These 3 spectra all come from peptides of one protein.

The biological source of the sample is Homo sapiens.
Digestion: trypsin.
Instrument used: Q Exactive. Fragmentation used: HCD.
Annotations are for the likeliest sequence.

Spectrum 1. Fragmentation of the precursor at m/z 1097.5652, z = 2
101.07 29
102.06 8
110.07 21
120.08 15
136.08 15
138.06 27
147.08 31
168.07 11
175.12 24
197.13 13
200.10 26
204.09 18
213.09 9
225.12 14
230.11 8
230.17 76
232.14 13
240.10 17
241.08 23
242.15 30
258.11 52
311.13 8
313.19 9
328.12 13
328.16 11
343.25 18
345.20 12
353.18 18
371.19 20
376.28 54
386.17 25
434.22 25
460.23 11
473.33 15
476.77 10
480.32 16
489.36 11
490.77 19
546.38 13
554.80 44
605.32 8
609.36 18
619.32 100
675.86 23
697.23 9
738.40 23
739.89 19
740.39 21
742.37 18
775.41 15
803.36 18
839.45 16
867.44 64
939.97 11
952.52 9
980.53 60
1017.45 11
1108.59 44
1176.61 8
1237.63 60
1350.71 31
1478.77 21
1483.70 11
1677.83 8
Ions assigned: 147.08 (y1 +Q) | 343.25 (b1 +(tmt)-L) | 480.32 (b2 +H) | 609.36 (b3 +E) | 738.40 (b4 +E) | 867.44 (b5 +E) | 980.53 (b6 +I) | 1108.59 (b7 +Q) | 1237.63 (b8 +E) | 619.32 (b8 2+) | 1350.71 (b9 +L) | 675.86 (b9 2+) | 1478.77 (b10 +Q) | 739.89 (b10 2+) | 775.41 (b11 2+ +A) | 839.45 (b12 2+ +Q) | 258.11 (y2-H2O) | 386.17 (y3-H2O) | 200.10 (int(QA)) | 242.15 (int(IQ)) | 313.19 (int(LQA)) | 328.16 (int(QAQ)) | 353.18 (int(EIQ-H2O)) | 371.19 (int(EIQ)) | 101.07 (Q immonium) | 102.06 (E immonium) | 110.07 (H immonium) | 230.17 (tag ion) | 740.39 (b10 2+ isotope)
Hits:
* (tmt)-LHEEEIQELQAQIQEQ, 0.99

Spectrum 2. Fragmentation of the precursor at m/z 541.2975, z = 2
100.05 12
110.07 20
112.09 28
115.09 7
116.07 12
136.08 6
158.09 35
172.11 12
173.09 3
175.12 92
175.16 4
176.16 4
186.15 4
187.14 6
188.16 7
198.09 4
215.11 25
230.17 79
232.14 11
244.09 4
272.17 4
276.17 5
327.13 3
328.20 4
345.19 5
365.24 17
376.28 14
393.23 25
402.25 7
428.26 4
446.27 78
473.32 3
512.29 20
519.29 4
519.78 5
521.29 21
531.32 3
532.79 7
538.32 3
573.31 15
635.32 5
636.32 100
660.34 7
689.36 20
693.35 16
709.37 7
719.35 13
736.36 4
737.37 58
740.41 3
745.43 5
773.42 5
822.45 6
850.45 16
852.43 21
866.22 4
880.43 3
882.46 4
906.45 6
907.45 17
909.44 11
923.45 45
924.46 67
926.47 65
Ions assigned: 175.12 (y1 +R) | 232.14 (y2 +G) | 446.27 (y4 +TI) | 689.36 (y6 +QD) | 393.23 (b1 +(tmt)-Y) | 521.29 (b2 +Q) | 636.32 (b3 +D) | 737.37 (b4 +T) | 850.45 (b5 +I) | 158.09 (y1-NH3) | 215.11 (y2-NH3) | 328.20 (y3-NH3) | 428.26 (y4-H2O) | 719.35 (b4-H2O) | 365.24 (a1) | 709.37 (a4) | 822.45 (a5) | 244.09 (int(QD)) | 112.09 (R-NH3 immonium) | 136.08 (Y immonium) | 230.17 (tag ion)
Hits:
* (tmt)-YQDTIGR, 0.98

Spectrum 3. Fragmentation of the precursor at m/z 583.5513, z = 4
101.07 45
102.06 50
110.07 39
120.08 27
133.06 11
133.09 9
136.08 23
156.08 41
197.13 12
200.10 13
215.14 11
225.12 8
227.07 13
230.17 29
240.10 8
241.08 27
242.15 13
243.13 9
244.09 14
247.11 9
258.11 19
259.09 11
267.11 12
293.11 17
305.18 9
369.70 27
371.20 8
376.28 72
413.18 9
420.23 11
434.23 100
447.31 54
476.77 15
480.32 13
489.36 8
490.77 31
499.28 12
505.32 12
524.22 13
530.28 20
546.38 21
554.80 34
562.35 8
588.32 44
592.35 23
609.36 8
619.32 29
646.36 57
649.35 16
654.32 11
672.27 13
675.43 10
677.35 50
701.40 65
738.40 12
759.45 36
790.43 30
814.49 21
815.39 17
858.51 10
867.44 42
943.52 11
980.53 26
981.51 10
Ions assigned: 156.08 (y1 +H) | 413.18 (y3 +EQ) | 654.32 (y5 +IQ) | 480.32 (b2 +(tmt)-LH) | 609.36 (b3 +E) | 305.18 (b3 2+) | 738.40 (b4 +E) | 369.70 (b4 2+) | 867.44 (b5 +E) | 434.23 (b5 2+) | 980.53 (b6 +I) | 490.77 (b6 2+) | 554.80 (b7 2+ +Q) | 619.32 (b8 2+ +E) | 267.11 (y2-NH3) | 524.22 (y4-NH3) | 371.20 (int(EIQ)) | 101.07 (Q immonium) | 102.06 (E immonium) | 110.07 (H immonium) | 230.17 (tag ion)
Hits:
* (tmt)-LHEEEIQELQAQIQEQH, 0.99

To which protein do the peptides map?
Vimentin (VIM, P08670).

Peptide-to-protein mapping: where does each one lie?
LHEEEIQELQAQIQEQ (237-252), LHEEEIQELQAQIQEQH (237-253), YQDTIGR (358-364).

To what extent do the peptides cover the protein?
The peptides cover 24 of the 466 residues, i.e. 5%.